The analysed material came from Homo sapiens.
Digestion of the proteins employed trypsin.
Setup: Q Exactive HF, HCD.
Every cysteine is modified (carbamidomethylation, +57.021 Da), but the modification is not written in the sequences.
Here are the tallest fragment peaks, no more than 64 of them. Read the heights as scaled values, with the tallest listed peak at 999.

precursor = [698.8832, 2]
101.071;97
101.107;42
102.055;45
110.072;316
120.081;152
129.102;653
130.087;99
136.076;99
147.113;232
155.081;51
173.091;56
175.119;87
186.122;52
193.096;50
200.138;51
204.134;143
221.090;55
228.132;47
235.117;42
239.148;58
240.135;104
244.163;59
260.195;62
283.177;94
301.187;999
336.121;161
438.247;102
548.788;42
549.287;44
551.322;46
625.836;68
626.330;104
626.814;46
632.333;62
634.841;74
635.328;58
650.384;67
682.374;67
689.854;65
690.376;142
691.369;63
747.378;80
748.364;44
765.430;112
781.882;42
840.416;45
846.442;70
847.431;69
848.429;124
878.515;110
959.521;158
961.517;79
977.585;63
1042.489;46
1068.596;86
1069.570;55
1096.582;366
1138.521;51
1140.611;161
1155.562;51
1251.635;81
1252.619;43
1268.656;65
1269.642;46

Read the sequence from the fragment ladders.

Charge 2+ and m/z 698.8832 put the neutral mass of the precursor at 1395.752 Da.

y series read C-terminus first; origin at water plus a proton (19.018):
y1 147.113: +128.095 = K
y2 204.134: +57.021 = G
y3 301.187: +97.053 = P
y4 438.247: +137.060 = H
y5 551.322: +113.075 = L/I
y7 765.430: +214.108 = a gap consistent with D + V
y8 878.515: +113.085 = L/I
y9 977.585: +99.070 = V
y10 1140.611: +163.026 = M(+31.99)
y11 1268.656: +128.045 = Q
The whole peptide (MH+) lies 128.10 above the last y ion, matching K

Series: b; read from: N-terminus; start: a proton (1.007):
b? 632.333: +631.326 = an unresolved gap
b? 747.378: +115.045 = D
b? 846.442: +99.064 = V
b? 959.521: +113.079 = L/I
b? 1096.582: +137.061 = H
What is left from the last b ion to MH+ less water: 282.17 = an unresolved gap

Peptide match KQM[+31.9898]VIDVLHPGK; calc. mass 1395.754 Da. Caveat: nothing in these steps tells L from I.

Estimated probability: 90%
Fragment matches: Imm-Q 101.071; a1 101.107; Imm-H 110.072; y1-H2O 129.102; y1-NH3 130.087; y1 147.113; internal PG 155.081; y2-H2O 186.122; y2 204.134; b2-H2O 239.148; b2-NH3 240.135; y3-H2O 283.177; y3 301.187; y4 438.247; b9++ 548.788; b9++ 13C 549.287; y5 551.322; b11++ 625.836; y11-NH3++ 626.330; b5 632.333; y11++ 634.841; parent-NH3++ 690.376; b6 747.378; y7 765.430; b7 846.442; y8 878.515; b8 959.521; y9 977.585; a9 1068.596; b9 1096.582; y10 1140.611; y11-NH3 1251.635; y11 1268.656